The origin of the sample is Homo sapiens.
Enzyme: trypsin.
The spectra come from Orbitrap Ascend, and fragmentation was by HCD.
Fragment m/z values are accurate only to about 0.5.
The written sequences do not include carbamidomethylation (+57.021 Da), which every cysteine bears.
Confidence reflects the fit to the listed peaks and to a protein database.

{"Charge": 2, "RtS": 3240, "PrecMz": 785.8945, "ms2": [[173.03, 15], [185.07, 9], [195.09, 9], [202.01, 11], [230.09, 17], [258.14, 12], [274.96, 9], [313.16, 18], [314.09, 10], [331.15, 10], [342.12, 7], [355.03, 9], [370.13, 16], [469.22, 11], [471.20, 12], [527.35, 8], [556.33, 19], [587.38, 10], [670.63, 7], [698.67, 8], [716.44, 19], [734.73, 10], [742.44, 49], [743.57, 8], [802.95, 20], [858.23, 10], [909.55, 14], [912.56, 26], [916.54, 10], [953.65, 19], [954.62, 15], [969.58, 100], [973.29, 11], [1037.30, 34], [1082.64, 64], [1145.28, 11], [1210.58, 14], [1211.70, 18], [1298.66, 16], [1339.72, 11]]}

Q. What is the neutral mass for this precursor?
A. Neutral mass: 1569.774 Da; formula: (m/z − 1.00728) × 2.

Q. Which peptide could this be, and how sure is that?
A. SANSELGGIWSVGQR[Label:13C(6)15N(4)]
Confidence: almost certain

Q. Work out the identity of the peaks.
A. 185.07 y1, 313.16 y2, 342.12 b4-H2O, 370.13 y3, 469.22 y4, 471.20 b5-H2O, 556.33 y5, 698.67 y13-NH3^2, 716.44 b8, 742.44 y6, 743.57 y6 M+1, 912.56 y8, 969.58 y9, 1082.64 y10, 1211.70 y11, 1298.66 y12